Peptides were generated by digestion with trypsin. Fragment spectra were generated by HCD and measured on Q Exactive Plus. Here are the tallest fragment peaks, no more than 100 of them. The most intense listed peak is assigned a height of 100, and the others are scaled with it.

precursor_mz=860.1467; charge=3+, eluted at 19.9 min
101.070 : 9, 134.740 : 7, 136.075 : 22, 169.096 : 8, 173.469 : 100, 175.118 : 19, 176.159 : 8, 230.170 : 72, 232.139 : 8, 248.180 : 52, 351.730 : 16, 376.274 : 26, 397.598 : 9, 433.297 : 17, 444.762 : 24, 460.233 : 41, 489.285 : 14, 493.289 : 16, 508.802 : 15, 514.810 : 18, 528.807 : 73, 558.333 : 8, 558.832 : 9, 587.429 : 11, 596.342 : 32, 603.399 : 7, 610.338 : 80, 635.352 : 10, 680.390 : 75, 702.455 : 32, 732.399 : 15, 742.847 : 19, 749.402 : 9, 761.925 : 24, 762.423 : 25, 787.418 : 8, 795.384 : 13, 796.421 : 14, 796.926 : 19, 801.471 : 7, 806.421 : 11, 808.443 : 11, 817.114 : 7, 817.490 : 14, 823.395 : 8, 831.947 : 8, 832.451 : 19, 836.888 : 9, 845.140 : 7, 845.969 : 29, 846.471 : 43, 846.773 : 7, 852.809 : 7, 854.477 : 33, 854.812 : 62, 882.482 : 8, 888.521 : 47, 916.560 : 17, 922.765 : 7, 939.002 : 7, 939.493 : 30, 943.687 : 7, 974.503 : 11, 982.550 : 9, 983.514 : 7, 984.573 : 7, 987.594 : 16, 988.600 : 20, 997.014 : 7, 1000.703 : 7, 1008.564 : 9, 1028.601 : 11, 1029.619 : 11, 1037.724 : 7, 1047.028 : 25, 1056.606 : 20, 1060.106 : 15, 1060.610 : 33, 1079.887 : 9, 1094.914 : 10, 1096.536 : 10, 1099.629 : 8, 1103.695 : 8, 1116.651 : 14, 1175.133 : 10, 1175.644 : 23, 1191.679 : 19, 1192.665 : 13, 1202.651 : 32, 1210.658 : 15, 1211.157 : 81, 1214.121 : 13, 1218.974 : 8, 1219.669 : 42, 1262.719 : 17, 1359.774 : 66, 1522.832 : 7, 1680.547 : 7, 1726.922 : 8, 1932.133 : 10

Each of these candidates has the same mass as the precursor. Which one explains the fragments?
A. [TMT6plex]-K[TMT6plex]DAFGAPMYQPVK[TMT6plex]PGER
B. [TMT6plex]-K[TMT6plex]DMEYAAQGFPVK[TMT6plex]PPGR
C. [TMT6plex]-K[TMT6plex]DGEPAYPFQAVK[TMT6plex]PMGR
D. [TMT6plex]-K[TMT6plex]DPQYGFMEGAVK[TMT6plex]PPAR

[TMT6plex]-K[TMT6plex]DGEPAYPFQAVK[TMT6plex]PMGR, candidate C.

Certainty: high
Peak annotations:
immonium Q: 101.070
immonium Y: 136.075
PA internal: 169.096
y1: 175.118
tag ion: 230.170
y2: 232.139
b2^2: 351.730
b4^2: 444.762
y4: 460.233
b5^2: 493.289
b6^2: 528.807
y8^2: 558.333
y8^2 isotope: 558.832
b1: 587.429
b7^2: 610.338
y10^2: 680.390
b2: 702.455
b9^2: 732.399
y11^2: 761.925
y11^2 isotope: 762.423
b10-H2O^2: 787.418
b10^2: 796.421
b10^2 isotope: 796.926
y5: 817.490
b11^2: 831.947
y13^2: 845.969
y13^2 isotope: 846.471
precursor-NH3^3: 854.477
precursor-NH3^3 isotope: 854.812
b4: 888.521
y6: 916.560
y15^2: 939.002
y7: 987.594
y7 isotope: 988.600
b6: 1056.606
b13^2: 1060.106
b13^2 isotope: 1060.610
b14-H2O^2: 1099.629
a7: 1191.679
b7: 1219.669
y9: 1262.719
y10: 1359.774
y11: 1522.832